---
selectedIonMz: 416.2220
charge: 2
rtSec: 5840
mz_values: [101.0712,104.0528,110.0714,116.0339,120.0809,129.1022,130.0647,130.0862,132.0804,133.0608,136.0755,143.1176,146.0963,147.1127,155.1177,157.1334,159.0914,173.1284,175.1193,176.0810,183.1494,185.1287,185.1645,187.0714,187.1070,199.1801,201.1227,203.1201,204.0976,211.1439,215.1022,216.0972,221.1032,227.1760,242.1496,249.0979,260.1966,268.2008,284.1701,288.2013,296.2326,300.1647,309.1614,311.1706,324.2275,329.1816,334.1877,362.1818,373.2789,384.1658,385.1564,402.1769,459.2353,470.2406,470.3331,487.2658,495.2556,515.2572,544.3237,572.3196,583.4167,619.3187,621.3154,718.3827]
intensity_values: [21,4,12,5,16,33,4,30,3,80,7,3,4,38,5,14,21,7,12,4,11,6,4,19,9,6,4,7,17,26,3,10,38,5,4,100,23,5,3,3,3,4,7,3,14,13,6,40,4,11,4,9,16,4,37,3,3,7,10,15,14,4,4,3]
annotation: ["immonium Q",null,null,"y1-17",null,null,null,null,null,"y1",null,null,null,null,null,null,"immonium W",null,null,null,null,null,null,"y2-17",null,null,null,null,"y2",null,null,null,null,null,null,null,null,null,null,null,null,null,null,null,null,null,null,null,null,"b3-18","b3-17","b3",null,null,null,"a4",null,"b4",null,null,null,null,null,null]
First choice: WSQLLAN
Probability: 90%
Mods: none
Precursor error: +1.0 ppm
Matched intensity: 23%
Protein match: Spectrin alpha chain, non-erythrocytic 1 (SPTAN1, Q13813)
Organism: Homo sapiens
Residues the ladder does not order: W1-Q3

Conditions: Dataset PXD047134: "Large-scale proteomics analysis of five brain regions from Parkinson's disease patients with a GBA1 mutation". Origin (species): Homo sapiens. Recorded for this sample: material: brain tissue; clinical group: idiopathic Parkinson's disease. The peptides come from proteins digested with trypsin. Peptides were fragmented with HCD and the spectra were recorded on Q Exactive HF.